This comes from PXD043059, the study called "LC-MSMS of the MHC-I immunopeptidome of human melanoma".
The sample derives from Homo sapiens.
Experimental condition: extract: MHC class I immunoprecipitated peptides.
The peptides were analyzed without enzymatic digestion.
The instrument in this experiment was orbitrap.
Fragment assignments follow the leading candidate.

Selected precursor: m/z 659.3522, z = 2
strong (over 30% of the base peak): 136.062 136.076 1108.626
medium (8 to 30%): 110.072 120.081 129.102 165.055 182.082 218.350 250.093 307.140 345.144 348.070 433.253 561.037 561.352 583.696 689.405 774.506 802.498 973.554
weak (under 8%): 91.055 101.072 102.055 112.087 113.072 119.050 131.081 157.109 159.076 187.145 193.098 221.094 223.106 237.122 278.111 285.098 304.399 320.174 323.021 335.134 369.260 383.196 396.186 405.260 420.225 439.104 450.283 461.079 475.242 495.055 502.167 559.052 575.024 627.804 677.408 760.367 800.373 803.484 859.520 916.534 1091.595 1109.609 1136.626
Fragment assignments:
- y1 +Y, 182.08
- y2 +Y, 345.14
- b2 +RY, 320.17
- b3 +I, 433.25
- b4 +K, 561.35
- b5 +Q, 689.41
- b6 +L, 802.50
- b7 +G, 859.52
- b8 +G, 916.53
- b9 +G, 973.55
- b10 +Y, 1136.63
- a3, 405.26
- a10, 1108.63
- internal GGGY, 335.13
- immonium Q, 101.07
- immonium R-NH3, 112.09
- immonium Y, 136.08
Assignment: RYIKQLGGGYY
Confidence in the match: confident, 99%
Modifications: none | Formula: C62H92N16O16 | Bonds covered: 9 of 10 | Protein match: Deoxynucleoside triphosphate triphosphohydrolase SAMHD1 (SAMHD1, Q9Y3Z3) | Measured neutral mass: 1316.690 Da